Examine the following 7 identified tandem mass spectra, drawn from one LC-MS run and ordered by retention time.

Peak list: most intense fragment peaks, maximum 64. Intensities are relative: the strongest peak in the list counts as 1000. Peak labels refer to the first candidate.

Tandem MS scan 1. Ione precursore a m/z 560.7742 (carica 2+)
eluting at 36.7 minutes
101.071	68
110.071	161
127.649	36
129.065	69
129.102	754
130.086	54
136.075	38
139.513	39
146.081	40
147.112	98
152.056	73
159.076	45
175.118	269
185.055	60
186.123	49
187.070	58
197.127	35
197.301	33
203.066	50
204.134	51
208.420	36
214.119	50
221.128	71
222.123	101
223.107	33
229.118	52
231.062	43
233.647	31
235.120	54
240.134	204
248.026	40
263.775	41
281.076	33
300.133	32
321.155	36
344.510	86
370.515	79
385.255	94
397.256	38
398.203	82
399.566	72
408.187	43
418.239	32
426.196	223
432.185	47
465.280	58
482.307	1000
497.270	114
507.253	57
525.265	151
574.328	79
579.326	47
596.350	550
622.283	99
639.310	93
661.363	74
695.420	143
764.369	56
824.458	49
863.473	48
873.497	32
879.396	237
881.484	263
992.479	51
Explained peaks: 175.118 y1, 418.239 y3, 574.328 y5, 661.363 y6, 764.369 y7, 879.396 y8, 992.479 y9, 129.065 b2, 101.071 a2
Candidate peptides:
1) GALDCSGVKDR (good)

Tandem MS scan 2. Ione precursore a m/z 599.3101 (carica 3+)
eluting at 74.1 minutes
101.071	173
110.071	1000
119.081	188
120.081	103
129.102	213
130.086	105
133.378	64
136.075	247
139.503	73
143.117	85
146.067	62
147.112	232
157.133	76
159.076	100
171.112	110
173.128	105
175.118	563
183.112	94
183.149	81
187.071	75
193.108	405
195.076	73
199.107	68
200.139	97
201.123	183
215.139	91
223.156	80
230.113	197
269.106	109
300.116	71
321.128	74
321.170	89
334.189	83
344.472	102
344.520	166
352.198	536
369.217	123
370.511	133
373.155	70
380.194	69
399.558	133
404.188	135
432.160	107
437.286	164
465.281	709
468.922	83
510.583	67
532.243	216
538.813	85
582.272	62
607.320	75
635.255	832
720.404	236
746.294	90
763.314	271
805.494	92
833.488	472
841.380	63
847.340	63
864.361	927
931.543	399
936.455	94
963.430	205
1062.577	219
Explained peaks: 175.118 y1, 404.188 y3, 532.243 y4, 635.255 y5, 763.314 y6, 864.361 y7, 963.430 y8, 215.139 b2, 352.198 b3, 465.281 b4, 720.404 b7, 833.488 b8, 746.294 y6-NH3, 373.155 y6-H2O++, 847.340 y7-NH3, 334.189 b3-H2O, 437.286 a4, 805.494 a8, 143.117 internal-GI-CO, 159.076 internal-TG, 171.112 internal-GI, 173.128 internal-VT-CO, 183.112 internal-VT-H2O, 199.107 internal-PT, 201.123 internal-VT, 230.113 internal-TQ, 101.071 imm(Q), 110.071 imm(H)
Candidate peptides:
1) ITHIPTGIVTQCQNDR (firm)

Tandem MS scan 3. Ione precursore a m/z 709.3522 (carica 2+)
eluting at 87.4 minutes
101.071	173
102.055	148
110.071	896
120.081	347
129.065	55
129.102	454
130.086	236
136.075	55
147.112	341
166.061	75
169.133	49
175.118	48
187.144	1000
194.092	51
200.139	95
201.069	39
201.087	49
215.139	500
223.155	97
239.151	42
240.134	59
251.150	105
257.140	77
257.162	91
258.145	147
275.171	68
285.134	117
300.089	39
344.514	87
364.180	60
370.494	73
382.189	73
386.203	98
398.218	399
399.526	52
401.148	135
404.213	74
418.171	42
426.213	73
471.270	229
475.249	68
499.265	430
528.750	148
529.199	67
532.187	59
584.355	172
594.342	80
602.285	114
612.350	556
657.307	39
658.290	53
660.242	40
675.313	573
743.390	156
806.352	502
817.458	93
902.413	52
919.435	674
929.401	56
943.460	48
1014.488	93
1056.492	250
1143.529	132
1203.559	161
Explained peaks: 147.112 y1, 275.171 y2, 404.213 y3, 475.249 y4, 675.313 y6, 806.352 y7, 919.435 y8, 1056.492 y9, 528.750 y9++, 1203.559 y10, 602.285 y10++, 215.139 b2, 499.265 b4, 612.350 b5, 743.390 b6, 1014.488 b9, 1143.529 b10, 129.102 y1-H2O, 130.086 y1-NH3, 257.162 y2-H2O, 258.145 y2-NH3, 386.203 y3-H2O, 657.307 y6-H2O, 658.290 y6-NH3, 902.413 y8-NH3, 594.342 b5-H2O, 187.144 a2, 471.270 a4, 584.355 a5, 201.069 internal-PC, 201.087 internal-AE, 223.155 internal-HL-CO, 251.150 internal-HL, 257.140 internal-FH-CO, 285.134 internal-FH, 382.189 internal-HLM, 398.218 internal-IFH, 401.148 internal-PCAE, 101.071 imm(Q), 102.055 imm(E), 110.071 imm(H), 120.081 imm(F)
Candidate peptides:
1) TIFHLMPCAEQK (firm)

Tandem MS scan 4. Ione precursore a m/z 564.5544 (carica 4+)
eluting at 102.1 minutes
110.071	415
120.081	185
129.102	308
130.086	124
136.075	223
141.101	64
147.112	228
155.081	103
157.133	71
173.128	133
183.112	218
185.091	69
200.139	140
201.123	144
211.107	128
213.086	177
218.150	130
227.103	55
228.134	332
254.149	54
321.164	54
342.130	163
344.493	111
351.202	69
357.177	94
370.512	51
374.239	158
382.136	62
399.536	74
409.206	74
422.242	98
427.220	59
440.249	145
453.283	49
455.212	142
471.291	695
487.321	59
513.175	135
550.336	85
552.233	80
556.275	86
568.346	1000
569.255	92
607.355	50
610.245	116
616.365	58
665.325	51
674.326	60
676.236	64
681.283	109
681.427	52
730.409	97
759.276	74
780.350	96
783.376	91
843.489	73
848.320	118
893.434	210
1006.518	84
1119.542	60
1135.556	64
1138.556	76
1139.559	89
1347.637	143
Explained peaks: 147.112 y1, 218.150 y2, 374.239 y4, 471.291 y5, 568.346 y6, 681.427 y7, 228.134 b2, 569.255 b5, 129.102 y1-H2O, 130.086 y1-NH3, 201.123 y2-NH3, 211.107 b2-NH3, 552.233 b5-NH3, 200.139 a2, 155.081 internal-PG, 185.091 internal-PD-CO, 213.086 internal-PD, 254.149 internal-PGV, 342.130 internal-PDE, 351.202 internal-PPGV, 382.136 internal-HDE, 422.242 internal-PPGVA, 455.212 internal-PDEI, 110.071 imm(H)
Candidate peptides:
1) INPDEILVAHDELDLPPGVAK (good)
Apparently also in the isolation window: LSVLHGINAPEFFDK (3+, m/z 562.97): 409.206 y3, 550.336 b5, 556.275 y4, 607.355 b6

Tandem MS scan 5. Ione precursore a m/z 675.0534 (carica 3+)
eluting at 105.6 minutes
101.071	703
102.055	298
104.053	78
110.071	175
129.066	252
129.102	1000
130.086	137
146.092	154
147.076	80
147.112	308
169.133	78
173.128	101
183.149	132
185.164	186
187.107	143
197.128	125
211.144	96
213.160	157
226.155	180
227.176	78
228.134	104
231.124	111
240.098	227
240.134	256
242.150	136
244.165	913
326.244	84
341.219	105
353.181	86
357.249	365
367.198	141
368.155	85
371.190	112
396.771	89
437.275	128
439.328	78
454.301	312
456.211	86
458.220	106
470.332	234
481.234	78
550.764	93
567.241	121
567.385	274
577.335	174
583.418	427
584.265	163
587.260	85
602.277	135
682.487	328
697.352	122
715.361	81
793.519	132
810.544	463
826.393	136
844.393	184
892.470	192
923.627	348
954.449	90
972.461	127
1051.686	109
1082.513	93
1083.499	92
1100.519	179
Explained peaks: 147.112 y1, 244.165 y2, 357.249 y3, 470.332 y4, 583.418 y5, 682.487 y6, 810.544 y7, 923.627 y8, 1051.686 y9, 602.277 b5, 715.361 b6, 972.461 b8, 1100.519 b9, 550.764 b9++, 129.102 y1-H2O, 130.086 y1-NH3, 226.155 y2-H2O, 793.519 y7-NH3, 240.134 b2-H2O, 456.211 b4-H2O, 584.265 b5-H2O, 697.352 b6-H2O, 826.393 b7-H2O, 954.449 b8-H2O, 1082.513 b9-H2O, 1083.499 b9-NH3, 102.055 a1, 183.149 internal-LP-CO, 185.164 internal-VL-CO, 211.144 internal-LP, 213.160 internal-VL, 227.176 internal-LL, 228.134 internal-QV, 242.150 internal-QL, 326.244 internal-VLL, 341.219 internal-LQV, 353.181 internal-EQL-H2O, 371.190 internal-EQL, 439.328 internal-VLLL, 454.301 internal-LQVL, 458.220 internal-SEQL, 101.071 imm(Q)
Candidate peptides:
1) EKSEQLEQQLQVLLLPK (firm)

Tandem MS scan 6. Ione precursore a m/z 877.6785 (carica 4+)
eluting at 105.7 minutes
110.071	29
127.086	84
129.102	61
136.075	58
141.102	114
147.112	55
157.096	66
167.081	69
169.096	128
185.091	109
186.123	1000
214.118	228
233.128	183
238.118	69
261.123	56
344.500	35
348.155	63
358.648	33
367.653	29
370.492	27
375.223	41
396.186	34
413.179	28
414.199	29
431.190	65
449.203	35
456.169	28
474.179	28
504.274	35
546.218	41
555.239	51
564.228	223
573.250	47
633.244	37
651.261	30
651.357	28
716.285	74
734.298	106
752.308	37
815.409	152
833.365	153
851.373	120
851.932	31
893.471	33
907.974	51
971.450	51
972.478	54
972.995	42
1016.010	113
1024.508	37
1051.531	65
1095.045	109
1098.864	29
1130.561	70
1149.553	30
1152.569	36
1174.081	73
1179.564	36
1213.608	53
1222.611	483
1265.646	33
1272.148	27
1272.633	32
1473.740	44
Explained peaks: 147.112 y1, 375.223 y3, 893.471 y7, 1024.508 y8, 1152.569 y9, 1265.646 y10, 1473.740 y12, 907.974 y15++, 1016.010 y17++, 1051.531 y18++, 1095.045 y19++, 1130.561 y20++, 1174.081 y21++, 1222.611 y22++, 815.409 y22+++, 1272.148 y23++, 1098.864 y30+++, 214.118 b2, 129.102 y1-H2O, 1213.608 y22-H2O++, 186.123 a2, 157.096 internal-PS-CO, 167.081 internal-PS-H2O, 185.091 internal-PS, 233.128 internal-PY-CO, 261.123 internal-PY, 348.155 internal-PYS, 414.199 internal-PSASA, 449.203 internal-PYST, 564.228 internal-PYSTD, 651.261 internal-PYSTDS, 110.071 imm(H), 136.075 imm(Y)
Candidate peptides:
1) NVPYSTDSTVPSASASELIDHALQMNKFEVEK (firm)

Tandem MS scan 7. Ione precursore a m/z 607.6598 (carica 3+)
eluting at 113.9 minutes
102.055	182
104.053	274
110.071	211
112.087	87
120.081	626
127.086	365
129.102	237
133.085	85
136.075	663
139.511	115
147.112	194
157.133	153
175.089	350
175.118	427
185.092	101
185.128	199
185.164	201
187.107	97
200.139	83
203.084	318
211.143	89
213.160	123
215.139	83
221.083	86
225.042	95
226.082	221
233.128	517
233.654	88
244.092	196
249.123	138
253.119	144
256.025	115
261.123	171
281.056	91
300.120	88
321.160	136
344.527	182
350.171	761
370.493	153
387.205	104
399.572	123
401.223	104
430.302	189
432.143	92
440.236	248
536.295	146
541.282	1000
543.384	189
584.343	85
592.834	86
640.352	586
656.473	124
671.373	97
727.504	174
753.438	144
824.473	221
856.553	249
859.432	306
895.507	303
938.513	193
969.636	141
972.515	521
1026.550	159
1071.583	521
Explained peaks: 253.119 y2, 350.171 y3, 203.084 b2, 859.432 b9, 972.515 b10, 1071.583 b11, 536.295 b11++, 592.834 b12++, 175.089 a2, 387.205 internal-VIAC, 401.223 internal-IACL, 104.053 imm(M), 136.075 imm(Y)
Candidate peptides:
1) AMVSKGDLGLVIACLPYA (good)
Apparently also in the isolation window: ENLEALLVALK (2+, m/z 606.86): 147.112 y1, 244.092 b2, 430.302 y4, 543.384 y5, 656.473 y6, 727.504 y7, 856.553 y8, 969.636 y9

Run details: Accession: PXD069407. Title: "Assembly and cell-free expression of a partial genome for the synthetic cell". A multicistronic plasmid carrying several genes relevant to a synthetic cell, forming a partial minimal genome, was expressed in the recombinant PURE cell-free system. Proteins were subjected to digestion with trypsin. What were the spectra measured on? Q Exactive.